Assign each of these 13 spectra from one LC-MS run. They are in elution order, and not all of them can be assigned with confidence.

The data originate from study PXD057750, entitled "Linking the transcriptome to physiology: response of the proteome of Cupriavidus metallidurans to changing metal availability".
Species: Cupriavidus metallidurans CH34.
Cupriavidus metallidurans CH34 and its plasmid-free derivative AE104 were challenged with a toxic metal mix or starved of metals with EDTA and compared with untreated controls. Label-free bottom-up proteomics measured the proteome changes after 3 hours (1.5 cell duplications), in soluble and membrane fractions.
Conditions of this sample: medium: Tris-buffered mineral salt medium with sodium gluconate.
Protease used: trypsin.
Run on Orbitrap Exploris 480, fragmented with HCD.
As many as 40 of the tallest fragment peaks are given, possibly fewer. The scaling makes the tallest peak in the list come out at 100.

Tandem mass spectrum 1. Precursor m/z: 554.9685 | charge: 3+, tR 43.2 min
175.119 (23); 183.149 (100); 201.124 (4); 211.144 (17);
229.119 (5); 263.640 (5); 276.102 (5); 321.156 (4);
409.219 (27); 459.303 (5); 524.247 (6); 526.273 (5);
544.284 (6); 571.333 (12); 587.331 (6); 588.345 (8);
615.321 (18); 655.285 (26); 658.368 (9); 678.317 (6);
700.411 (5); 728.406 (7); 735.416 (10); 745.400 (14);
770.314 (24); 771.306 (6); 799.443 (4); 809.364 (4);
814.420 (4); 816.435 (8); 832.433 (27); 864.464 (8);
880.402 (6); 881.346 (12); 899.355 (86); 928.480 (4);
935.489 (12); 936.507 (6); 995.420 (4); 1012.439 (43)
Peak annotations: 175.119 = y1, 615.321 = b6, 935.489 = y7, 735.416 = y5, 588.345 = y4, 864.464 = y6, 728.406 = b7, 544.284 = b5, 263.640 = b5-H2O++, 459.303 = y3, 526.273 = b5-H2O, 700.411 = a7, 799.443 = b8, 928.480 = b9
Putative peptide: RATQSAIAEFEVK[Carbamidomethyl]R (confidence 70%)
Precursor neutral mass: 1661.884 Da

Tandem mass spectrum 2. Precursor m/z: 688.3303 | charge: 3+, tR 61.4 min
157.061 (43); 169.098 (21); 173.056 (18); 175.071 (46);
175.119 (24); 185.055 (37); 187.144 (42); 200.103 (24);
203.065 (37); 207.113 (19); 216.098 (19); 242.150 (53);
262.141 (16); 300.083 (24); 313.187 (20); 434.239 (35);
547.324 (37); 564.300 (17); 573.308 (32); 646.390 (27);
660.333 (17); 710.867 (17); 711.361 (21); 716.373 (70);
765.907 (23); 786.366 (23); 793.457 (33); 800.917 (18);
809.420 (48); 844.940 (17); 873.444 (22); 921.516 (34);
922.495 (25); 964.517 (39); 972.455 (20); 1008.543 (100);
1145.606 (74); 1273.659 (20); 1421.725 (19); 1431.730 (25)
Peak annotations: 1008.543 = y9, 1145.606 = y10, 716.373 = y13++, 809.420 = y15++, 175.071 = a2, 185.055 = b2-H2O, 547.324 = y5, 203.065 = b2, 434.239 = y4, 921.516 = y8, 793.457 = y7, 573.308 = y10++, 646.390 = y6, 1431.730 = y13, 300.083 = b3-H2O, 200.103 = internal AQ, 175.119 = y1, 765.907 = y14++, 873.444 = y17++, 1273.659 = y11, 216.098 = internal SQ, 800.917 = y15-NH3++, 173.056 = internal DG, 844.940 = y16++, 564.300 = y10-H2O++
Putative peptide: N[Deamidated]SDGASVSAQHSQFVLATSR (confidence 95%)
Mods: deamidation on N1; Monoisotopic mass: 2061.9716 Da; Matched intensity: 69%; Bond coverage: 15 of 19; Protein: Peptidase required for the maturation and secretion of the antibiotic peptide MccB17 (pmbA, Q1LK79); Position in protein: 158-177; Precursor neutral mass: 2061.969 Da

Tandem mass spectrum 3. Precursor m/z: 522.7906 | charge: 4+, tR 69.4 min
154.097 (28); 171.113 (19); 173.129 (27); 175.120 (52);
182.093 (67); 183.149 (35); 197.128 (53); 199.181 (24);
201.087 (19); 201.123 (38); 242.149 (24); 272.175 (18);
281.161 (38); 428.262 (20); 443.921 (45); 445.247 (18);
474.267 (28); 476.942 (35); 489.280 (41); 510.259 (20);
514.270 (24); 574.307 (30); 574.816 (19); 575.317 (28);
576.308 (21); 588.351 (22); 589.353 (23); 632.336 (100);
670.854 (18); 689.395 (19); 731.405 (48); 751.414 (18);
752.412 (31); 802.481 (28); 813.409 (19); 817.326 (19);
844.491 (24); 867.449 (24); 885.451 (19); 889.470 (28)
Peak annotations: 632.336 = y6, 182.093 = b2-H2O, 175.120 = y1, 731.405 = y7, 281.161 = b3-H2O, 574.307 = b10++, 575.317 = y5, 474.267 = y4, 844.491 = y8, 510.259 = b9++
Putative peptide: QAVPC[Carbamidomethyl]LRPD[Dehydrated]KPLVGTGIER (confidence 30%)
Precursor neutral mass: 2087.133 Da

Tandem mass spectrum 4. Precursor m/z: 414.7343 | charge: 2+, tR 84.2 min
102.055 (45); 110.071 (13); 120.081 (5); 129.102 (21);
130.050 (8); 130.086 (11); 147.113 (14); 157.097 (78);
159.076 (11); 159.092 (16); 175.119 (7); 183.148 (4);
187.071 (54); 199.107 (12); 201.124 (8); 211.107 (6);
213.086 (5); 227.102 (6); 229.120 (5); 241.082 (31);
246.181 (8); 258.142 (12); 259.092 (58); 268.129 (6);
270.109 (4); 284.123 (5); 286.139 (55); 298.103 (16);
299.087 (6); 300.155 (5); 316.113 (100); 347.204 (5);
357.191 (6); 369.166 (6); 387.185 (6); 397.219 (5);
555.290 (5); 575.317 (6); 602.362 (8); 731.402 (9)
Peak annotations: 102.055 = immonium E, 129.102 = y1-H2O, 159.092 = immonium W, 147.113 = y1, 199.107 = a2, 130.086 = y1-NH3, 731.402 = y6, 246.181 = y2, 602.362 = y5, 227.102 = b2, 284.123 = b3
Putative peptide: PEGLWVK (confidence 70%)
Precursor neutral mass: 827.454 Da

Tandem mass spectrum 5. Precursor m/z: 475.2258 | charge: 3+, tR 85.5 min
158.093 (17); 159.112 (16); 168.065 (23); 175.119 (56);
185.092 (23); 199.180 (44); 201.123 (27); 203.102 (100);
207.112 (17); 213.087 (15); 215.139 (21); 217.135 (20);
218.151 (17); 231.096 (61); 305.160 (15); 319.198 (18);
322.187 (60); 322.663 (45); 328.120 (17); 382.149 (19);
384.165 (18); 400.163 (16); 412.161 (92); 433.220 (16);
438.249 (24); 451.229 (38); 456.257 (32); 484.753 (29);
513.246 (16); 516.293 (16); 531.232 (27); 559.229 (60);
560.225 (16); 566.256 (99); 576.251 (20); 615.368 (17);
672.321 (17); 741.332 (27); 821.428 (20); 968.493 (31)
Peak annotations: 566.256 = y4, 412.161 = b3, 322.187 = y2, 559.229 = b4, 175.119 = y1, 451.229 = y3, 531.232 = a4, 201.123 = internal IS, 741.332 = b6-H2O, 384.165 = a3, 158.093 = y1-NH3, 433.220 = y7++, 305.160 = y2-NH3
Putative peptide: [Glu->pyro-Glu]-EYHFISVDEFR (confidence 55%)
Precursor neutral mass: 1422.656 Da

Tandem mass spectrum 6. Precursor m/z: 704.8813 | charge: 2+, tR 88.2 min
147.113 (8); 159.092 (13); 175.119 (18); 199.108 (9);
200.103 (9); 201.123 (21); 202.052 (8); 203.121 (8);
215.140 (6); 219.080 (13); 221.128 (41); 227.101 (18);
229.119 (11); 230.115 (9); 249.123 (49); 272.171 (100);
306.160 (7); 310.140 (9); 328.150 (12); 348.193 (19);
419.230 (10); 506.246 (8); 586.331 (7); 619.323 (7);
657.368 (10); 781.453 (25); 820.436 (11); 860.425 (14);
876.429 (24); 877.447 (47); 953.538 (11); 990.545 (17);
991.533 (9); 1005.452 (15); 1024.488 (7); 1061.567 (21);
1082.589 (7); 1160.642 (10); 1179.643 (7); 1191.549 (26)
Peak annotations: 249.123 = b2, 877.447 = y8, 221.128 = a2, 1061.567 = y10, 201.123 = internal TV, 348.193 = b3, 990.545 = y9, 860.425 = y8-NH3, 820.436 = y7, 1160.642 = y11, 657.368 = y6, 419.230 = b4, 230.115 = y2, 586.331 = y5, 1179.643 = b11
Putative peptide: TFVALGYATVRPN (confidence 99%)
Mods: none; Monoisotopic mass: 1407.7510 Da; Matched intensity: 43%; Bond coverage: 8 of 12; Protein: Hydrolase of the alpha/beta superfamily (Rmet_0226, Q1LRW4); Position in protein: 57-69; Precursor neutral mass: 1407.748 Da

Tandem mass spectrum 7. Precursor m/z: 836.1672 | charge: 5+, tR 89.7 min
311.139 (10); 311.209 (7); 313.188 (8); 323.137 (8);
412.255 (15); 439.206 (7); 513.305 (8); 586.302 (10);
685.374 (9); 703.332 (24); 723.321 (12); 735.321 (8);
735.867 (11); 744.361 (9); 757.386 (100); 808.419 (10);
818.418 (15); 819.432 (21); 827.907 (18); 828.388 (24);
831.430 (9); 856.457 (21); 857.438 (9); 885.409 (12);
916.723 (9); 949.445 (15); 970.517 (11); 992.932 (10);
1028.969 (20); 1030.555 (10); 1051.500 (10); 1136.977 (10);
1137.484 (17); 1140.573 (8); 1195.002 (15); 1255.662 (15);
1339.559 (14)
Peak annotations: 703.332 = y6, 1137.484 = y21++ M+1, 949.445 = y17++, 412.255 = b5, 885.409 = y16++, 992.932 = y18++, 1136.977 = y21++, 1051.500 = y9, 685.374 = b7, 831.430 = y7, 313.188 = internal IAGA
Putative peptide: VIAGAIC[Carbamidomethyl]PSFYSYAC[Carbamidomethyl]QDGC[Carbamidomethyl]ASQDGQGHSHGYKPMGGWR picked at isotope +1 (confidence 55%)
Precursor neutral mass: 4175.800 Da (M+1 peak)

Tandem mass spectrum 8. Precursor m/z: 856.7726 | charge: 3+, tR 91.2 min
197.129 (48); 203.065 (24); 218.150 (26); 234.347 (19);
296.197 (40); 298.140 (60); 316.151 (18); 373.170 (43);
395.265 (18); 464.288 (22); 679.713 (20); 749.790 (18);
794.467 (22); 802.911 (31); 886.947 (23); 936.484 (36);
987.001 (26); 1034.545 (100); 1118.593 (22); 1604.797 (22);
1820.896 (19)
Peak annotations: 1034.545 = y21++, 298.140 = b3-H2O, 197.129 = internal PV, 373.170 = b4, 296.197 = internal PVV, 936.484 = y19++, 218.150 = y2, 987.001 = b21-NH3++, 203.065 = b2, 886.947 = y18++, 464.288 = y4, 395.265 = internal PVVV, 316.151 = b3
Putative peptide: DSLGQPVVVENRPGAGGN[Deamidated]LGADFVAK (confidence 45%) or DSLGQPVVVEN[Deamidated]RPGAGGNLGADFVAK (confidence 35%)
Localization is not certain.
Precursor neutral mass: 2567.296 Da

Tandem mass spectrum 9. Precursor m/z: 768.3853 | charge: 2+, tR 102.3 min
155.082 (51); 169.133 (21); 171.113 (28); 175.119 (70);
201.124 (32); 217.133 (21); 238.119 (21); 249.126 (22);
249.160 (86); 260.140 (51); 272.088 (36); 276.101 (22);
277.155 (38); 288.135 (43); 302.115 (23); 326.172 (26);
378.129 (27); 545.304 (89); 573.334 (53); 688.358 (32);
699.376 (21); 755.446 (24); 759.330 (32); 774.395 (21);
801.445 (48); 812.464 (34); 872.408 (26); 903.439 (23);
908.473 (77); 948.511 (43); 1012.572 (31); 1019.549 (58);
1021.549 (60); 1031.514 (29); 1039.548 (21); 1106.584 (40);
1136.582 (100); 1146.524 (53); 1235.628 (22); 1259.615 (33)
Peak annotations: 249.160 = a2, 175.119 = y1, 1146.524 = y9, 277.155 = b2, 1259.615 = y10, 1031.514 = y8, 903.439 = y7, 774.395 = y6
Putative peptide: IYIN[Deamidated]QELEDLER (confidence 95%)
Mods: deamidation on N4; Monoisotopic mass: 1534.7515 Da; Matched intensity: 22%; Bond coverage: 6 of 11; Protein: Ribosomal RNA small subunit methyltransferase H (rsmH, Q1LIL8); Position in protein: 218-229; Precursor neutral mass: 1534.756 Da

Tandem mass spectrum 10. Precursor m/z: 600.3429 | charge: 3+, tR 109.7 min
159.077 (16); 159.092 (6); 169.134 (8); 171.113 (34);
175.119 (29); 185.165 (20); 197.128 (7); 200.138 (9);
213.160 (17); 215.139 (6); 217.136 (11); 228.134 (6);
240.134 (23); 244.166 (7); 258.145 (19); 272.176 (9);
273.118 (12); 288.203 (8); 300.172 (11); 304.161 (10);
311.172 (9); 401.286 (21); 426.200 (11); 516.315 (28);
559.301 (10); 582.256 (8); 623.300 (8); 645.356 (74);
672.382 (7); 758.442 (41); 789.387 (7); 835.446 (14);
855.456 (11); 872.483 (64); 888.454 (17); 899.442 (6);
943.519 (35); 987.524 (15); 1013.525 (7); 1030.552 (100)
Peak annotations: 1030.552 = y9, 645.356 = y5, 872.483 = y7, 758.442 = y6, 943.519 = y8, 171.113 = internal GI, 175.119 = y1, 516.315 = y4, 240.134 = internal GIS-H2O, 401.286 = y3, 258.145 = internal GIS, 159.077 = internal SA, 273.118 = internal SAN, 855.456 = y7-NH3, 200.138 = internal NI-CO, 288.203 = y2, 1013.525 = y9-NH3, 228.134 = internal NI
Putative peptide: QLIDKGISANIEDLLR picked at isotope +1 (confidence 99%)
Mods: none; Monoisotopic mass: 1796.9996 Da; Matched intensity: 71%; Bond coverage: 9 of 15; Protein: Cytidylate kinase (cmk, Q1LQG9); Position in protein: 156-171; Precursor neutral mass: 1798.007 Da (M+1 peak)

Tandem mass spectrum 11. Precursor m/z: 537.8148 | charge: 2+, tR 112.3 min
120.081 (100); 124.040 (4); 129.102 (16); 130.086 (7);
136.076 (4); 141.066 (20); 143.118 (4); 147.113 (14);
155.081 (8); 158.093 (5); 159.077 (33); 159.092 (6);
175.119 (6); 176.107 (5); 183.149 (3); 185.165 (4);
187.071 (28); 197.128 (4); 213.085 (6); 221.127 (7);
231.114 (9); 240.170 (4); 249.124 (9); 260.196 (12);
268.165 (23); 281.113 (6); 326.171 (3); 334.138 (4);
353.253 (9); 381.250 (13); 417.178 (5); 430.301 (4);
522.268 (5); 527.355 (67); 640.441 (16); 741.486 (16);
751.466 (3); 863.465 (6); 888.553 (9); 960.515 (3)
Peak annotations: 120.081 = immonium F, 527.355 = y5, 159.077 = a2, 187.071 = b2, 268.165 = internal LPG, 129.102 = y1-H2O, 640.441 = y6, 741.486 = y7, 147.113 = y1, 381.250 = internal LPGL, 260.196 = y2, 231.114 = internal FT-H2O, 888.553 = y8, 249.124 = internal FT, 155.081 = internal PG, 221.127 = internal FT-CO, 130.086 = y1-NH3, 417.178 = b4-H2O, 334.138 = b3, 430.301 = y4
Putative peptide: GEFTLPGLLK (confidence 99%)
Mods: none; Monoisotopic mass: 1073.6121 Da; Matched intensity: 78%; Bond coverage: 7 of 9; Protein: Histone-like DNA-binding protein (Rmet_4742, Q1LE22); Position in protein: 174-183; Precursor neutral mass: 1073.615 Da

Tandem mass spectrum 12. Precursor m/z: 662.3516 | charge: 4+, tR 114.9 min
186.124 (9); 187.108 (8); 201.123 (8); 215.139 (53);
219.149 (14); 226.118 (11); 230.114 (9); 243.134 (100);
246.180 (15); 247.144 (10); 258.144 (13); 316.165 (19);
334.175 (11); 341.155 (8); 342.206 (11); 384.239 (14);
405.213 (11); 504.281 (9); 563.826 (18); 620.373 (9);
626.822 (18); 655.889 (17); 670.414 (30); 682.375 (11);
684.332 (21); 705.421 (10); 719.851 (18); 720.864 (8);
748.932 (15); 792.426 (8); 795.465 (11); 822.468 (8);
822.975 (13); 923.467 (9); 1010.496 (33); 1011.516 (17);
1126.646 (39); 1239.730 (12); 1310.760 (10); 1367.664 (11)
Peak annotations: 1010.496 = y8, 684.332 = y11++, 719.851 = y12++, 795.465 = b7, 1367.664 = y11, 682.375 = b6, 923.467 = y7, 186.124 = b2, 504.281 = b9-NH3++, 792.426 = y6
Putative peptide: GKRPGWLTQALANGK[Carboxymethyl]SMEDFLIR (confidence 40%)
Precursor neutral mass: 2645.377 Da

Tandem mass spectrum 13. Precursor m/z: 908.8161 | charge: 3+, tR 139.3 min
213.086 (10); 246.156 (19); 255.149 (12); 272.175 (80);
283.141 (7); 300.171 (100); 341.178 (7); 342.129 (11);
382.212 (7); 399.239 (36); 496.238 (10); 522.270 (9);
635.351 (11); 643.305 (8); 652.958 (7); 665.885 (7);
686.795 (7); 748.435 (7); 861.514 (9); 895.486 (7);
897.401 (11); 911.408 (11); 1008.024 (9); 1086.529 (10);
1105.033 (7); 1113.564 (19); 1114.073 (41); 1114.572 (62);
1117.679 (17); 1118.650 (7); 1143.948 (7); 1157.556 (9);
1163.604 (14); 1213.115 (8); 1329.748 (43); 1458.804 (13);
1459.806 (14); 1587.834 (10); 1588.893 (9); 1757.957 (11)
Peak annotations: 300.171 = b2, 272.175 = a2, 1114.572 = y19++ M+1, 1329.748 = y11, 1114.073 = y19++, 399.239 = b3, 246.156 = y2, 1117.679 = y9, 1459.806 = y12 M+1, 1163.604 = y20++, 1458.804 = y12, 635.351 = y5, 1757.957 = y15, 342.129 = internal PDE, 213.086 = internal PD, 1587.834 = y13, 522.270 = y4, 1008.024 = y17++, 861.514 = y7, 1213.115 = y21++, 748.435 = y6
Putative peptide: WLVVPDEQGLQ[Deamidated]EPDKQILLFEAR (confidence 90%) or WLVVPDEQ[Deamidated]GLQEPDKQILLFEAR (confidence 5%)
Localization is not certain.
Mods: deamidation on Q11; Monoisotopic mass: 2723.4170 Da; Matched intensity: 76%; Bond coverage: 14 of 22; Protein: Transcription termination/antitermination protein NusA (nusA, Q1LLR5); Position in protein: 62-84; Precursor neutral mass: 2723.426 Da